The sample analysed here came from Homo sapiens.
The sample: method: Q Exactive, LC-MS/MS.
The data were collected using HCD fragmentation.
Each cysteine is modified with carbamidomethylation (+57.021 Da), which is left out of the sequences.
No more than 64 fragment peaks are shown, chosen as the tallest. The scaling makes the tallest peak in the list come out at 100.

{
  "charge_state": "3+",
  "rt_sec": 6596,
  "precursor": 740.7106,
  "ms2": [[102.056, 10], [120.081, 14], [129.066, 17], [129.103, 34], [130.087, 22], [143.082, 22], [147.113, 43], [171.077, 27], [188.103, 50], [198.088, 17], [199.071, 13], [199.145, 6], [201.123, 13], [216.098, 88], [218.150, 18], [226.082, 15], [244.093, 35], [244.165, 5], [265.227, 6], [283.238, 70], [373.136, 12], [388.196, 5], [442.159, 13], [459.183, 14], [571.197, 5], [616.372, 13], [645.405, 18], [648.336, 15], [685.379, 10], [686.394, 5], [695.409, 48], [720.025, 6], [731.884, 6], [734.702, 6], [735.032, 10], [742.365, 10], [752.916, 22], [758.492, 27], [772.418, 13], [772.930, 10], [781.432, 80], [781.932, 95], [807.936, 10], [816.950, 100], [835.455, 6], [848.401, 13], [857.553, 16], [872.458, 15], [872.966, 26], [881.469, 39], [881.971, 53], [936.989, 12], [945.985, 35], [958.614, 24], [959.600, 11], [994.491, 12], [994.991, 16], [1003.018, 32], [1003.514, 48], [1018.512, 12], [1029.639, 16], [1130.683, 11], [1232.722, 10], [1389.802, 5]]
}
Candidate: NTNEEAGDGTTTATVLARSIAK
ID confidence: 0.99
Competing matches: none close
Elemental formula: C90H154N28O37
Mass error: +3.2 ppm
Cleavages seen: 16 of 21
Source protein: 60 kDa heat shock protein, mitochondrial (HSPD1, P10809)
Location: 104-125
Neutral mass: 2219.110 Da
Fragment assignments: 816.950 = y(17) 2+ | 781.932 = y(16) 2+ isotope | 216.098 = b(2) | 781.432 = y(16) 2+ | 881.971 = y(18) 2+ isotope | 188.103 = a(2) | 695.409 = y(14) 2+ | 1003.514 = y(20) 2+ isotope | 147.113 = y(1) | 881.469 = y(18) 2+ | 945.985 = y(19) 2+ | 244.093 = int NE | 129.103 = y(1)-H2O | 1003.018 = y(20) 2+ | 758.492 = y(7) | 872.966 = y(18)-NH3 2+ | 958.614 = y(9) | 130.087 = y(1)-NH3 | 752.916 = y(15) 2+ | 218.150 = y(2) | 645.405 = y(6) | 129.066 = int AG | 198.088 = b(2)-H2O | 994.991 = y(20)-NH3 2+ isotope | 857.553 = y(8) | 1029.639 = y(10) | 226.082 = int NE-H2O | 872.458 = y(18)-H2O 2+ | 459.183 = b(4) | 199.071 = b(2)-NH3 | 772.418 = y(16)-H2O 2+ | 442.159 = b(4)-NH3 | 201.123 = y(2)-NH3 | 616.372 = y(12) 2+ | 936.989 = y(19)-H2O 2+ | 994.491 = y(20)-NH3 2+ | 373.136 = int NEE | 1130.683 = y(11) | 735.032 = parent-NH3 3+ | 772.930 = y(16)-NH3 2+ | 102.056 = imm(E) | 807.936 = y(17)-H2O 2+ | 734.702 = parent-H2O 3+ | 571.197 = b(5)-NH3 | 686.394 = y(14)-H2O 2+ | 1389.802 = y(14)